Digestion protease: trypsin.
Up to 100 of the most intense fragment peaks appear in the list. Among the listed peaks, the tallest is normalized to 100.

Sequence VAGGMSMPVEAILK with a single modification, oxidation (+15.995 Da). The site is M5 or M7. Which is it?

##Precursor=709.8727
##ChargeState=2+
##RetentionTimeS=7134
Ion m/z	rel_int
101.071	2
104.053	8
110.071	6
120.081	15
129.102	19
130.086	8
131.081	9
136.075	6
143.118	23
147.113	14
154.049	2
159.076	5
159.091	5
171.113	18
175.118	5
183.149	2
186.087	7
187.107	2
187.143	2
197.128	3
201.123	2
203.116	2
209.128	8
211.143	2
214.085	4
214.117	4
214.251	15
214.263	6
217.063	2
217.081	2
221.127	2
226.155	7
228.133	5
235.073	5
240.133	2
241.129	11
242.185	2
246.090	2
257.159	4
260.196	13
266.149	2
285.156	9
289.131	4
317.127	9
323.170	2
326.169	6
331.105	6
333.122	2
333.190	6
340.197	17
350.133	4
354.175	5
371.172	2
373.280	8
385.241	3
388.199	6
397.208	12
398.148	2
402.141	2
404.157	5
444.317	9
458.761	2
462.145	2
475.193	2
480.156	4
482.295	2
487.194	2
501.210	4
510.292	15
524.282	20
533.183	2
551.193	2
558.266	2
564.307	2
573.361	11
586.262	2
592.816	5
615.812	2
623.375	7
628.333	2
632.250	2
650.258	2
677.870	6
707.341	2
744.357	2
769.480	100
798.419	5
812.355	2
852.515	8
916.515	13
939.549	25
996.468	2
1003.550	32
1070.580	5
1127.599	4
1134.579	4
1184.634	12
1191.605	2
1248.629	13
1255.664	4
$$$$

y8^2 at 458.761, y8 at 916.515 and y9 at 1003.550 can be explained by M7 but not by M5. The modified residue is M7: VAGGMSM[Oxidation]PVEAILK.

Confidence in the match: 99%
Fragment annotation: 769.48 y7, 1003.55 y9, 939.55 y9-64, 143.12 a2, 129.10 y1-18, 171.11 b2, 510.29 internal-PVEAI, 147.11 y1, 260.20 y2, 916.52 y8, 1248.63 y12, 1184.63 y12-64, 397.21 internal-PVEA, 573.36 y5, 444.32 y4, 317.13 internal-AGGM, 285.16 b4, 852.52 y8-64, 130.09 y1-17, 104.05 imm M, 373.28 y3, 186.09 internal-AGG, 623.38 internal-PVEAIL, 677.87 prec-64^2, 326.17 internal-PVE, 228.13 b3, 235.07 internal-SM[Oxidation], 1134.58 y10, 257.16 a4, 1255.66 y13-64, 385.24 y7^2, 197.13 internal-PV, 650.26 b7, 586.26 b7-64, 217.06 internal-SM[Oxidation]-18, 242.19 y2-18, 333.12 internal-GGMS, 632.25 b7-18, 246.09 internal-GGM, 1191.61 y11, 458.76 y8^2, 615.81 y12-18^2